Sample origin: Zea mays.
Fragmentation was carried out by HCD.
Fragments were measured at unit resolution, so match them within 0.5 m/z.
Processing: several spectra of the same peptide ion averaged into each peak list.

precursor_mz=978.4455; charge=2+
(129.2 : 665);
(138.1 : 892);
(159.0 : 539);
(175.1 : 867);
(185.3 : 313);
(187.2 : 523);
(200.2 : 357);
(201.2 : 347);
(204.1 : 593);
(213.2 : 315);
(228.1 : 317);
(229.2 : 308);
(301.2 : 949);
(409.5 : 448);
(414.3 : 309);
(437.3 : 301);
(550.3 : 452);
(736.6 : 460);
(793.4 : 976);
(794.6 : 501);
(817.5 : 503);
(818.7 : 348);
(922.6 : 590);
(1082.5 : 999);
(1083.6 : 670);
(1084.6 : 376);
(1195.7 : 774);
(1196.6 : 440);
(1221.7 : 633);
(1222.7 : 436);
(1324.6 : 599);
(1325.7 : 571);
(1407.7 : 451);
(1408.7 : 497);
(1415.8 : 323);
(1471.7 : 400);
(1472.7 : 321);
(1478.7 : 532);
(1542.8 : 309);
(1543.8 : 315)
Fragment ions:
y1: 175.1
y3: 437.3
y4: 550.3
y7: 793.4
y8: 922.6
y9: 1082.5
y10: 1195.7
y11: 1324.6
y12: 1471.7
y13: 1542.8
b2: 187.2
b3: 301.2
b4: 414.3
a2: 159.0
y6 or y12^2: 736.6
y7+i: 794.6
y9+i: 1083.6
y10+i: 1196.6
y11+i: 1325.7
y12+i: 1472.7
y13+i: 1543.8
Best candidate: SVNLAM(ox)ELC(cam)EGGELFDR
Match probability: 0.99
Calculated monoisotopic mass: 1954.8765 Da
Explained intensity: 58%
Bond coverage: 12 of 16